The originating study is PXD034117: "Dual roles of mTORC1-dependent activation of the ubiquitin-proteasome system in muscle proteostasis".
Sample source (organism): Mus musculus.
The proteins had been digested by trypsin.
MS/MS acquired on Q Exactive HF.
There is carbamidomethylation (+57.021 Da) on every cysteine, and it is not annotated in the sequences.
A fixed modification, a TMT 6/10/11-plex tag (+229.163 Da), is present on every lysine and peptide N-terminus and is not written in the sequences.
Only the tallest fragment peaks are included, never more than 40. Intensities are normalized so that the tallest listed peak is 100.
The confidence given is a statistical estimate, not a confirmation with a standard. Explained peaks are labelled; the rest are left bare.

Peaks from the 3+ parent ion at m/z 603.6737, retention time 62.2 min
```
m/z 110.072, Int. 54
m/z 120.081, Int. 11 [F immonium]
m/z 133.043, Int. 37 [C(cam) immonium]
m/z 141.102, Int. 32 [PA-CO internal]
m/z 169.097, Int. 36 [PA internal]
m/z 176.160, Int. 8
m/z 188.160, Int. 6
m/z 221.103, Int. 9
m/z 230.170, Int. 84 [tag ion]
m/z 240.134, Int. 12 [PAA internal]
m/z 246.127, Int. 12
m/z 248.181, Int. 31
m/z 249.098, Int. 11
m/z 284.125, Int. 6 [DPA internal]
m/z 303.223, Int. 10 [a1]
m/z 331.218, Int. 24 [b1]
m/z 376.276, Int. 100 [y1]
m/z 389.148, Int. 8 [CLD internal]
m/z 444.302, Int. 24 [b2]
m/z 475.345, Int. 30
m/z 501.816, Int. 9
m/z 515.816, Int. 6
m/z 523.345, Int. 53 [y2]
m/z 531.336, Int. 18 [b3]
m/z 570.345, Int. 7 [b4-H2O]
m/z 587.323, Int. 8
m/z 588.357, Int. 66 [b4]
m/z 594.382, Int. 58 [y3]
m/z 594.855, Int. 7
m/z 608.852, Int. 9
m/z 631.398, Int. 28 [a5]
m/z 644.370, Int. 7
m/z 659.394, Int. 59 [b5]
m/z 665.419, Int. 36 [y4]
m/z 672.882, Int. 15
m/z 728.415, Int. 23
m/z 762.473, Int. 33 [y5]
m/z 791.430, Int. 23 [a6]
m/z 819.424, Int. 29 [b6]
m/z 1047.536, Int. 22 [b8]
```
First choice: TLSGACLDPAAFK - confident, 99%
PTMs: only the fixed ones; Chemical formula: C75[13C]8H135N17[15N]2O23S; Precursor error: +4.7 ppm; Share of listed intensity explained: 77%; Bond coverage: 11 of 12; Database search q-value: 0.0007; Organism: Mus musculus; Precursor neutral mass: 1807.999 Da; Residues the ladder does not order: L7-D8